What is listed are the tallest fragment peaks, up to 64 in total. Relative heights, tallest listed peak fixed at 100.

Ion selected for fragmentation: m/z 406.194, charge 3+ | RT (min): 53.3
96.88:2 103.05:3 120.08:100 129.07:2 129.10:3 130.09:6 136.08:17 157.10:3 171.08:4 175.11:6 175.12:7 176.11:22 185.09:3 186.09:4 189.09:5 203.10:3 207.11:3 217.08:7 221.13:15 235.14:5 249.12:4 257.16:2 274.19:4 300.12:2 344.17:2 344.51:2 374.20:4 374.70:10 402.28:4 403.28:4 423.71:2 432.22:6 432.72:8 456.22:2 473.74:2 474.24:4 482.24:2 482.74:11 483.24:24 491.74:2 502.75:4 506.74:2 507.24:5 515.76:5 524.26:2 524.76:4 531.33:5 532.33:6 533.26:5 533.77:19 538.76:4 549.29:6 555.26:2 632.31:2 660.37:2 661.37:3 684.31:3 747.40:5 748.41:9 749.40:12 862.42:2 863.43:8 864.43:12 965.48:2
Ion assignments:
- 175.12: y1
- 555.26: y4
- 684.31: y5
- 456.22: y7++
- 491.74: y8++
- 207.11: a2
- 136.08: imm Y
Rank 1: YAANIEGH[+57.0215]ER
Confidence in the match: outside chance, 30%
Other contenders: YAANIEGHE[+57.0215]R - outside chance, 10%
Neutral mass: 1215.560 Da

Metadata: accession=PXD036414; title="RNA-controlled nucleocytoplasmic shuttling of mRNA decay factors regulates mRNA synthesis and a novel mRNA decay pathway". The specimen is from Saccharomyces cerevisiae. Sample details: treatment: anti-FLAG pull-down (bait Xrn1-FLAG); extract: SDS-PAGE in-gel tryptic digest. Digest: trypsin. The fragmentation method was HCD, and the measurements were made on Q Exactive.